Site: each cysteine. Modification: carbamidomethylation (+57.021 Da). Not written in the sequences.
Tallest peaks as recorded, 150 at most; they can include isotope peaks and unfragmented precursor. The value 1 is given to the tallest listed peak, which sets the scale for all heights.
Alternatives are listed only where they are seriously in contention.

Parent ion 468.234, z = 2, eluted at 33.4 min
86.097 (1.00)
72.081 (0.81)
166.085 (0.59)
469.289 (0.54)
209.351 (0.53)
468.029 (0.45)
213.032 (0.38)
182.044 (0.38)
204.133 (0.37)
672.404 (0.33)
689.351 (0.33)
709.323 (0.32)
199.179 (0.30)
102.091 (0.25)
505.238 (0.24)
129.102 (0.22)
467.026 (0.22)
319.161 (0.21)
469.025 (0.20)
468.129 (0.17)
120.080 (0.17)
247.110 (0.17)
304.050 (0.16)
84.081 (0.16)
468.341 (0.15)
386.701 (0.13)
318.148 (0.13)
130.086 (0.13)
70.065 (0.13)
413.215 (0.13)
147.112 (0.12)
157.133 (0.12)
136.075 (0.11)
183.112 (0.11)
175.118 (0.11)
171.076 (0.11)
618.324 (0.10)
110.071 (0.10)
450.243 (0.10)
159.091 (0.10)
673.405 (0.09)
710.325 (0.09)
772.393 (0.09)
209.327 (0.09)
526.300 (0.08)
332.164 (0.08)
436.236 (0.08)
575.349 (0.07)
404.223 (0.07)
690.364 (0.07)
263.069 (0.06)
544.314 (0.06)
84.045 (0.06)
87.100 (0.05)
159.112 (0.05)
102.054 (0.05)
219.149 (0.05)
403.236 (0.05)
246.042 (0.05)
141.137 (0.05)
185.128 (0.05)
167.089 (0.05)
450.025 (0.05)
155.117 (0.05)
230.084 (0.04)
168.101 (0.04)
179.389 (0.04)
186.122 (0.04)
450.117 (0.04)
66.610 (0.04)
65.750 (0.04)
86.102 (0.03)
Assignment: VM(+15.99)AIWDGK
How sure: 99%
Mods: oxidation on M2
Calculated mass: 934.4582 Da
Share of listed intensity explained: 38%
Source protein: Alanine--tRNA ligase (TGME49_219540, S8EMZ1)
Position in protein: 781-788
Stretches of unproven order: V1-M2
What each peak is: 147.112 y1, 204.133 y2, 319.161 y3, 505.238 y4, 618.324 y5, 689.351 y6, 247.110 b2, 318.148 b3, 129.102 y1-H2O, 130.086 y1-NH3, 186.122 y2-H2O, 772.393 y7-CH4SO, 183.112 b2-CH4SO, 413.215 b4-H2O, 436.236 parent-CH4SO²⁺, 332.164 M(+15.99)AI internal, 72.081 imm V, 84.081 imm K-NH3, 86.097 imm L/I, 159.091 imm W, 87.100 imm L/I isotope

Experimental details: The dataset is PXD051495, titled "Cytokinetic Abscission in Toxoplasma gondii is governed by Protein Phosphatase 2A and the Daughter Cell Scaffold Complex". Sampled organism(s): Toxoplasma gondii. Parasite lysates immunoprecipitated with anti-Ty or anti-myc on protein A beads; iST kit (IP) or urea/trypsin in-solution digestion (input); nanoLC C18 90 min gradient, Q Exactive HF, data-dependent HCD. Proteolysis: trypsin. Recorded on Q Exactive HF.